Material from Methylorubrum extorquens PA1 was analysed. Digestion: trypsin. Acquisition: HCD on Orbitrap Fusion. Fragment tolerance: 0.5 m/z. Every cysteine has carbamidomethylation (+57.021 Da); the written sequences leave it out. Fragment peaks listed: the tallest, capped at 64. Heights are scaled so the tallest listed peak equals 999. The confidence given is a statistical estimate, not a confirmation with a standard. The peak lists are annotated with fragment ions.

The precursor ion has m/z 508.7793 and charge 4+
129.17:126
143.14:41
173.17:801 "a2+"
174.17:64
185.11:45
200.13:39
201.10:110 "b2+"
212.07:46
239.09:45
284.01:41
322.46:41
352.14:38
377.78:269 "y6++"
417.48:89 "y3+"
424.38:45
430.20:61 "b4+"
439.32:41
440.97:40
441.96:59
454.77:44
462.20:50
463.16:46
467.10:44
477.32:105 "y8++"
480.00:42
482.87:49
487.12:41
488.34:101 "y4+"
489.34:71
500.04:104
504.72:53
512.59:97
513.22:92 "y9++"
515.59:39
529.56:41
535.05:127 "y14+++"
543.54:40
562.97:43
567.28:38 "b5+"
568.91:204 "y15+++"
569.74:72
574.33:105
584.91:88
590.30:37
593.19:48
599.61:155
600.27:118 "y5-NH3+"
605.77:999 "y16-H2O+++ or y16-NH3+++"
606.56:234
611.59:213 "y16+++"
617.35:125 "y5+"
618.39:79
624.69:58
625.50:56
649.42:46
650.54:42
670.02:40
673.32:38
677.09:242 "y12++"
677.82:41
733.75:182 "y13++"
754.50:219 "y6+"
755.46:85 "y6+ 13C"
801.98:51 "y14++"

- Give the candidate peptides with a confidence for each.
  SLQTHLSQLAAKHEALER
Est. probability: 99%

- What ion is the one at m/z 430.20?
  The annotation at m/z 430.20 is b4+, which stands for the first 4 residues (SLQT), charge 1+.

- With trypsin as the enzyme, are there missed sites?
  The enzyme failed to cut after K12, giving a count of 1.